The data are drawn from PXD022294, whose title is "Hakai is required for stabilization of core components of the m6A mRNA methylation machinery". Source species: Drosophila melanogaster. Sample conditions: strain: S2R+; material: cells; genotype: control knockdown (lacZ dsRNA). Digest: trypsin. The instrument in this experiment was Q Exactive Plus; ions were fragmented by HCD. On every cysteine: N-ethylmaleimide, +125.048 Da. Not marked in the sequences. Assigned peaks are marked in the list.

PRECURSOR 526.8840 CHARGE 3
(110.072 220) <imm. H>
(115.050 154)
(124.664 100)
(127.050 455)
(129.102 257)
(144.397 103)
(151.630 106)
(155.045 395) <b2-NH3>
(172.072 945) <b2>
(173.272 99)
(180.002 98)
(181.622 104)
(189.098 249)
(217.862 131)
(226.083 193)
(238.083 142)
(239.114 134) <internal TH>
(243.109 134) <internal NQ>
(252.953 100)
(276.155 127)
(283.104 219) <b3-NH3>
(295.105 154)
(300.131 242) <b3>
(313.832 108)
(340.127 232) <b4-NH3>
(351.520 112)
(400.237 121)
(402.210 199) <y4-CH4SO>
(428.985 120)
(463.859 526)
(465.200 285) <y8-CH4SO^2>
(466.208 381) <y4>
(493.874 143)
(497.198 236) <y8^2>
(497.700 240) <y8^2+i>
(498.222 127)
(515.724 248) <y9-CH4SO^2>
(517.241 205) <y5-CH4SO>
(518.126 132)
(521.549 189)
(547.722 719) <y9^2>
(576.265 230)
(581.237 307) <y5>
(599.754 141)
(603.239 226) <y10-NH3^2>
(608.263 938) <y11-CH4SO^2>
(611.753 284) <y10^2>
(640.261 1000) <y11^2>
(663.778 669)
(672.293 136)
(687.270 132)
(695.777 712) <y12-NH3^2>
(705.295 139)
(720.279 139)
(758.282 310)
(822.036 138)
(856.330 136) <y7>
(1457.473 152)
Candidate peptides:
* GNQGQTHM(ox)QDSM(ox)GR | 99%
Elemental formula: C58H95N23O25S2
Matched intensity: 58%
Bond coverage: 8 of 13
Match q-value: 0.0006
Source protein: LP18708p (nocte, Q9W2U7)
Position in protein: 2060-2073
Observed mass: 1577.630 Da
Order taken from the database: G1-N2, M8-Q9, S11-R14